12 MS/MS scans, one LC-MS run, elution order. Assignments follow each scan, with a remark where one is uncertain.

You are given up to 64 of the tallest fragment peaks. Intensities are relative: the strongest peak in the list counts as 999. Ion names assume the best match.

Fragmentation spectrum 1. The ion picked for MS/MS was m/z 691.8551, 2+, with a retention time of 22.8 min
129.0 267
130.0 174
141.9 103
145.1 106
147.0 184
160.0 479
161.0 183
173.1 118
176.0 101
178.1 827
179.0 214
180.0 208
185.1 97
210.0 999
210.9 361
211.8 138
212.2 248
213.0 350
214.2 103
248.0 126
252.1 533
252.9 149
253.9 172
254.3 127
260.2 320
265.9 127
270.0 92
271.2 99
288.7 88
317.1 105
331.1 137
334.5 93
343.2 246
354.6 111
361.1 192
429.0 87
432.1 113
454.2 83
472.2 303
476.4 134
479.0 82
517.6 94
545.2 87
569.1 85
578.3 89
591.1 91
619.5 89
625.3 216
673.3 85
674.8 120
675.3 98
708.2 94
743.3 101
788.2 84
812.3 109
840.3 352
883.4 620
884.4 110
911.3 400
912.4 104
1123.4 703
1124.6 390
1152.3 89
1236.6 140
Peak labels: 129.0: y1-H2O; 147.0: y1; 260.2: y2; 454.2: y4-H2O; 472.2: y4; 625.3: b5; 708.2: b6-H2O; 840.3: b7; 911.3: b8; 912.4: b8 iso1; 1123.4: b10; 1124.6: b10 iso1; 1236.6: b11
Assignment: [Carbamidomethyl]-RPQGETNAPDLK
Reliability: 50%
Lower-ranked matches: RPQGE[Carbamidomethyl]TNAPDLK, 10%
Observed mass: 1381.696 Da

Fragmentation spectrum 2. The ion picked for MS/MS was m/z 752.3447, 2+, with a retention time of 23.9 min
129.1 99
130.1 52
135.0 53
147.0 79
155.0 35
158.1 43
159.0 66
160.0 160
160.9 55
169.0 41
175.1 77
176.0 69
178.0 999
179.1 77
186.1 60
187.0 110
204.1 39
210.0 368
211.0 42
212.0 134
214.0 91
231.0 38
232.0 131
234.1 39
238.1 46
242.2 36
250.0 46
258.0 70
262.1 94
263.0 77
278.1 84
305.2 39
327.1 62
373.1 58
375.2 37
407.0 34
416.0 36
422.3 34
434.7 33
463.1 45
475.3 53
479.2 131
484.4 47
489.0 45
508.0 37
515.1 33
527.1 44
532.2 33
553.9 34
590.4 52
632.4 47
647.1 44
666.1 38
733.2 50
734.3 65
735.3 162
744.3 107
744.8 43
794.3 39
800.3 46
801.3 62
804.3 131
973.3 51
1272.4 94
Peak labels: 129.1: y1-H2O; 175.1: b2; 204.1: a3; 214.0: b3-H2O; 232.0: b3; 258.0: y2-NH3; 422.3: y3; 479.2: y4; 647.1: b7; 744.3: y6; 1272.4: y11
Assignment: SSGGGED[Carbamidomethyl]IHQGFQK
Reliability: 25%
Lower-ranked matches: SSGGGE[Carbamidomethyl]DIHQGFQK, 25%; [Carbamidomethyl]-SSGGGEDIHQGFQK, 15%; SSGGGEDIH[Carbamidomethyl]QGFQK, 5%
Observed mass: 1502.675 Da

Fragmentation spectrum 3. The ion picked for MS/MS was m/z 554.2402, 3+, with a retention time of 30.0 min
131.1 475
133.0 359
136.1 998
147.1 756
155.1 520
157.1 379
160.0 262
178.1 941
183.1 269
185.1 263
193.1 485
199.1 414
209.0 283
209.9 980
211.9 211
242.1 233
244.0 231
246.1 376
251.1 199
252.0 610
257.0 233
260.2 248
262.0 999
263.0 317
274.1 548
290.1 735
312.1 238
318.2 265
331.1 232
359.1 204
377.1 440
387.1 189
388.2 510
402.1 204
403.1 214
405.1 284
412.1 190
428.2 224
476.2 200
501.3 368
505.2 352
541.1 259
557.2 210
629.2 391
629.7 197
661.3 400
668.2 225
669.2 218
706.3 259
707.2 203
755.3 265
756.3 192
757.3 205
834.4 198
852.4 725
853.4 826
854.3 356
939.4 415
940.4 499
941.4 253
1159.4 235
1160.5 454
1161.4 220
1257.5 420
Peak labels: 147.1: y1; 242.1: y2-H2O; 251.1: y5++; 252.0: b2; 260.2: y2; 331.1: y3; 388.2: y4; 412.1: b3; 501.3: y5; 541.1: b4; 661.3: y6; 757.3: b6; 1160.5: b9; 1161.4: b9 iso1
Assignment: NHC[Carbamidomethyl]ETDDQC[Carbamidomethyl]IGALK
Reliability: 99%
Lower-ranked matches: -
Monoisotopic mass: 1659.6981 Da; Bonds covered: 10 of 13; Observed mass: 1659.699 Da; Specificity: one end was not made by the enzyme; Stretches of unproven order: N1-H2, T5-D6, D7-Q8

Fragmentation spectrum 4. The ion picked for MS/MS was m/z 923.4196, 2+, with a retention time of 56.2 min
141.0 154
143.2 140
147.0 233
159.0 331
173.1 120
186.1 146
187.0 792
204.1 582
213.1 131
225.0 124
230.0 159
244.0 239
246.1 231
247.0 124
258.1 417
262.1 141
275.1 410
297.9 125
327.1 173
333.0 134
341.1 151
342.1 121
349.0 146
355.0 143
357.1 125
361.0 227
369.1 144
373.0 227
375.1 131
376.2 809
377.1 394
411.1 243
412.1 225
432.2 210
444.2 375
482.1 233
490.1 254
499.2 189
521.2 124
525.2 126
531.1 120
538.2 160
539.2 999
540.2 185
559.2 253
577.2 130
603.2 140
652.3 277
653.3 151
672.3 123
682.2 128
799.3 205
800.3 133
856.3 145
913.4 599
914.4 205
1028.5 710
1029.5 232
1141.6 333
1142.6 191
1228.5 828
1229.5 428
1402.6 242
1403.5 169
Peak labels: no ion series assigned
Assignment: not identified
Observed mass: 1844.825 Da

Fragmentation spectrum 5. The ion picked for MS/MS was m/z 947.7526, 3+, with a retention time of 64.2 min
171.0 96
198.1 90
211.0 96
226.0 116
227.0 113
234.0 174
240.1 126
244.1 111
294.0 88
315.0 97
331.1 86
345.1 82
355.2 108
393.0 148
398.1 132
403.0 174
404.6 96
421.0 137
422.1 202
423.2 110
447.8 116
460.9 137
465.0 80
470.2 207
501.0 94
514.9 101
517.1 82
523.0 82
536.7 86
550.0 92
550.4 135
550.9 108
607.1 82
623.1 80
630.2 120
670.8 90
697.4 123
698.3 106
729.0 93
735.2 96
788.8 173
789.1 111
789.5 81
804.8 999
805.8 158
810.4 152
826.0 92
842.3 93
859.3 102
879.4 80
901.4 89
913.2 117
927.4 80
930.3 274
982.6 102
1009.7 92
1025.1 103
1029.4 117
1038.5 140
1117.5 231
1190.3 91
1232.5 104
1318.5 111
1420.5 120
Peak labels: 234.0: y2; 240.1: b2-NH3; 355.2: b3-NH3; 422.1: y4; 470.2: b4-NH3; 550.4: y5; 697.4: y6; 810.4: y7; 859.3: b7-NH3; 927.4: b16-H2O++; 930.3: b8-NH3; 1029.4: b9-NH3; 1117.5: y9; 1318.5: y11
Assignment: QQDDFGK[Carbamidomethyl]AVTDC[Carbamidomethyl]TSNFC[Carbamidomethyl]LFQSTSK
Reliability: 35%
Lower-ranked matches: -
Observed mass: 2840.236 Da

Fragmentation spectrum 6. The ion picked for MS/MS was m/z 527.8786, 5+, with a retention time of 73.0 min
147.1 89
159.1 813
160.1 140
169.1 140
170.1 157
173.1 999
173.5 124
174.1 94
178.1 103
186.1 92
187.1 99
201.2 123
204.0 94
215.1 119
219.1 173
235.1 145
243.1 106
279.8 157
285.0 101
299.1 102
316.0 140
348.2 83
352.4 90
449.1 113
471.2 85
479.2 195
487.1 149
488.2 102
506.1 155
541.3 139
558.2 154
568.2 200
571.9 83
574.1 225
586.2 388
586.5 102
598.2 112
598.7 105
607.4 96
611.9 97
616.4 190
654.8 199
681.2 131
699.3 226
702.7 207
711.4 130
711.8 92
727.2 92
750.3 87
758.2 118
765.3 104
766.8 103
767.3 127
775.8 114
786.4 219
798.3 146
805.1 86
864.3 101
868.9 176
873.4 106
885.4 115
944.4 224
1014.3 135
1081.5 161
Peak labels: 147.1: y1; 215.1: a2 or b4++; 243.1: b2; 558.2: b5; 598.2: y5; 727.2: y6; 767.3: b7-H2O; 798.3: y22+++ or b14++; 868.9: y16++
Assignment: ELVSEQVLEPVSERAPGSEPEPKK picked at isotope +1
Reliability: 60%
Lower-ranked matches: -
Observed mass: 2634.357 Da (M+1 peak)

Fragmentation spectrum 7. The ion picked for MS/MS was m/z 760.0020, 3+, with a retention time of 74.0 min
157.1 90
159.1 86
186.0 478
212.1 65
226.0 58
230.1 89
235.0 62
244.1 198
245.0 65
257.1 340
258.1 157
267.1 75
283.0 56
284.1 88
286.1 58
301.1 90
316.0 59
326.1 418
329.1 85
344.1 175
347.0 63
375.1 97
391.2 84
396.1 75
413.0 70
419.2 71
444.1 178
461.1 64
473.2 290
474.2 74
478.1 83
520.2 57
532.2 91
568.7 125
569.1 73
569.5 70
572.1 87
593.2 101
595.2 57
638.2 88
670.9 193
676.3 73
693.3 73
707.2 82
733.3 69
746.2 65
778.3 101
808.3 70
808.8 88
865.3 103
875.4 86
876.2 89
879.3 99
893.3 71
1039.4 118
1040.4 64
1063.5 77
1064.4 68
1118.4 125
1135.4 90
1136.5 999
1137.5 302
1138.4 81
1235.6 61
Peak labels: 186.0: b2; 226.0: y2-H2O; 244.1: y2; 257.1: b3; 283.0: y5++; 326.1: b4-H2O; 344.1: b4; 347.0: y6++; 391.2: y3; 473.2: b5-H2O; 474.2: b5-H2O iso1; 478.1: y4; 520.2: y9++; 568.7: y10++; 638.2: b6; 676.3: y6-NH3; 693.3: y6; 707.2: b7-H2O; 778.3: b8-H2O; 808.3: y7; 865.3: b9-H2O; 879.3: y8; 1039.4: y9; 1040.4: y9 iso1; 1118.4: y10-H2O; 1136.5: y10; 1137.5: y10 iso1; 1235.6: y11
Assignment: [Carbamyl]-AAASFFSASC[Carbamidomethyl]VPC[Carbamidomethyl]ADQSSFPK
Reliability: 90%
Lower-ranked matches: -
Monoisotopic mass: 2276.9831 Da; Bonds covered: 14 of 20; Observed mass: 2276.984 Da; Stretches of unproven order: A1-A2, S7-C10, P20-K21

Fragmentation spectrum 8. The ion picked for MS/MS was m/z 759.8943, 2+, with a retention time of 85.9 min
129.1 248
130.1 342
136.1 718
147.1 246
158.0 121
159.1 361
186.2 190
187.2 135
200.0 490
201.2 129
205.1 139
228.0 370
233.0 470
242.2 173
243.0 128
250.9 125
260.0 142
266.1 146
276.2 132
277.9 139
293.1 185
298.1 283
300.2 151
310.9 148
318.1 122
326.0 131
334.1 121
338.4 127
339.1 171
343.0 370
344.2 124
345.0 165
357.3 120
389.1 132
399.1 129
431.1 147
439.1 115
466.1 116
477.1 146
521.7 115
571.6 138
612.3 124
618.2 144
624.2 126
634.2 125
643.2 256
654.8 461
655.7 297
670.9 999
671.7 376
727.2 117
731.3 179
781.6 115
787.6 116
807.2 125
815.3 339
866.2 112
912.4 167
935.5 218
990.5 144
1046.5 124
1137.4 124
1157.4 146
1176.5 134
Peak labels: 129.1: y1-H2O; 130.1: y1-NH3; 147.1: y1; 200.0: a2; 228.0: b2; 343.0: b3; 389.1: y3; 618.2: y5; 624.2: b6-NH3; 731.3: y6; 935.5: y8; 1046.5: y9-NH3; 1176.5: y10
Assignment: [Carbamidomethyl]-GLDLQGFLNDLEK
Reliability: 45%
Lower-ranked matches: GLD[Carbamidomethyl]LQGFLNDLEK, 5%
Observed mass: 1517.774 Da

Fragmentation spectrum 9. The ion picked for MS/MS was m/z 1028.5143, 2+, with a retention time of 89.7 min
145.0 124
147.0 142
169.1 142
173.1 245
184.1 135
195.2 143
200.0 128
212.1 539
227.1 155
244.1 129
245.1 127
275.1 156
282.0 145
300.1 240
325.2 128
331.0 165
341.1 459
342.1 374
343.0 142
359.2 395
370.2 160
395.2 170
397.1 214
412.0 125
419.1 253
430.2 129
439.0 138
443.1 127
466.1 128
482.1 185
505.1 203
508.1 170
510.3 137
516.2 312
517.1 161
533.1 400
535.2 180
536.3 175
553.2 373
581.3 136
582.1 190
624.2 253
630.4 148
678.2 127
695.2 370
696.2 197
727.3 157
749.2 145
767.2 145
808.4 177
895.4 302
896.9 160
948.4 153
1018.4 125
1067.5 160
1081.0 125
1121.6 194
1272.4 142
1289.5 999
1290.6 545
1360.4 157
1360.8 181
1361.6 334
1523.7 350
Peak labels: no ion series assigned
Assignment: no peptide assigned
Observed mass: 2055.014 Da

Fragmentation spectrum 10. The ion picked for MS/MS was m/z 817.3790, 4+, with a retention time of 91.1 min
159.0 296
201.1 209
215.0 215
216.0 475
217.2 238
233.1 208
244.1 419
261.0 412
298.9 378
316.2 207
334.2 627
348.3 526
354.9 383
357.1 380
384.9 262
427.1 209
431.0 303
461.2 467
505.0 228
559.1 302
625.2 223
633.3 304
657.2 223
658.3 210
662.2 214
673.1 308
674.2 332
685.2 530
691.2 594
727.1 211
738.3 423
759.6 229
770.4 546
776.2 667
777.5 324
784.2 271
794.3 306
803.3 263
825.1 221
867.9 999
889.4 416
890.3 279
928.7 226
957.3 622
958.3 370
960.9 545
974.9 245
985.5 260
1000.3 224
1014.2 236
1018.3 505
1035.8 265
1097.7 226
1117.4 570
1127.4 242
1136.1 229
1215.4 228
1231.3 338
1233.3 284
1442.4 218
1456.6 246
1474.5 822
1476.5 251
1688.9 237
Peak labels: 261.0: y2; 348.3: y3; 427.1: b4-NH3; 461.2: y4; 559.1: b5; 674.2: b12++ or y6-NH3; 691.2: y6; 776.2: b7; 794.3: y13++; 803.3: y7-NH3; 867.9: y14++; 889.4: b8; 890.3: b8 iso1; 957.3: y8; 958.3: y8 iso1; 960.9: y16++; 1000.3: b9-H2O; 1018.3: b9; 1117.4: y9; 1233.3: b11; 1456.6: y12-H2O; 1474.5: y12
Assignment: [Carbamidomethyl]-KNSGDGC[Carbamidomethyl]LESQLSVFLDEIC[Carbamidomethyl]HETELSNK
Reliability: 25%
Lower-ranked matches: K[Carbamidomethyl]NSGDGC[Carbamidomethyl]LESQLSVFLDEIC[Carbamidomethyl]HETELSNK, 15%; KNSGD[Carbamidomethyl]GC[Carbamidomethyl]LESQLSVFLDEIC[Carbamidomethyl]HETELSNK, 15%
Observed mass: 3265.487 Da

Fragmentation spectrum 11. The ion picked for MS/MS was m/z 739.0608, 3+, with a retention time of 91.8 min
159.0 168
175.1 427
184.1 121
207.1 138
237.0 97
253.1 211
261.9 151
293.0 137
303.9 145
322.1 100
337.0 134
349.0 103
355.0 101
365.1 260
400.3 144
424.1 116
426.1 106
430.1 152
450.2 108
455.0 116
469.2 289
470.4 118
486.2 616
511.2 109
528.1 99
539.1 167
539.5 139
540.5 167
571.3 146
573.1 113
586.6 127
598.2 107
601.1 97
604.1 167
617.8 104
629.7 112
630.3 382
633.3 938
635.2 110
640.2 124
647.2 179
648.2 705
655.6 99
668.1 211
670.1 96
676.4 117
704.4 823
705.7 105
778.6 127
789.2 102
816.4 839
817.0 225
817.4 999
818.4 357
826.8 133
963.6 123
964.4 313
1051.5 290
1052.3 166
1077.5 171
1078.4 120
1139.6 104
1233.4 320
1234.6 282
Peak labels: 175.1: y1; 337.0: a3; 365.1: b3; 469.2: y4-NH3; 486.2: y4; 511.2: b10++; 539.1: b11++; 598.2: y11++; 630.3: b6-H2O; 633.3: y5; 648.2: b6; 704.4: y6; 816.4: b8; 817.4: y7; 818.4: y7 iso1; 963.6: b9; 964.4: y8 or b19++; 1051.5: y9; 1052.3: y9 iso1; 1077.5: b11; 1078.4: b11 iso1
Assignment: [Carbamyl]-ALHPSVPAFGGSSFLAFPTLR
Reliability: 40%
Lower-ranked matches: -
Observed mass: 2214.161 Da

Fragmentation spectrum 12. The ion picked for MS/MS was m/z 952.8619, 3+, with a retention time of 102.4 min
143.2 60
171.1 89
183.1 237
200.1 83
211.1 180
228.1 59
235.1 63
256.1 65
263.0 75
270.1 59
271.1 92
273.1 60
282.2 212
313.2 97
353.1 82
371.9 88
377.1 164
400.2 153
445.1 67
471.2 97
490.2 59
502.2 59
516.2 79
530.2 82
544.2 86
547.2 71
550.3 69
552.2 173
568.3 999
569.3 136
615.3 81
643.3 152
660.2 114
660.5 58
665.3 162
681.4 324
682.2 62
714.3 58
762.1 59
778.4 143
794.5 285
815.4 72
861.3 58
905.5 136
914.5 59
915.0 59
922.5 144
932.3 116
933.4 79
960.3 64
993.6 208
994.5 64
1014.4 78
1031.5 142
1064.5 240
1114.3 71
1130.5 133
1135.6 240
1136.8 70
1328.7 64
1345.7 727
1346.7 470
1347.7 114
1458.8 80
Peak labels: 516.2: y9++; 615.3: b6-NH3 or y11++; 660.2: y5-NH3; 778.4: y14++; 861.3: y7; 914.5: y16++; 960.3: y8; 1031.5: y9; 1130.5: y10; 1328.7: y12
Assignment: N[Deamidated]AATWSILAVLC[Carbamidomethyl]LLVVVAVAIGWVC[Carbamidomethyl]R picked at isotope +1
Reliability: 35%
Lower-ranked matches: -
Observed mass: 2855.564 Da (M+1 peak)

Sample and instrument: Proteolysis: trypsin. Fragmented by HCD. Expect fragment mass errors of up to 0.5 m/z.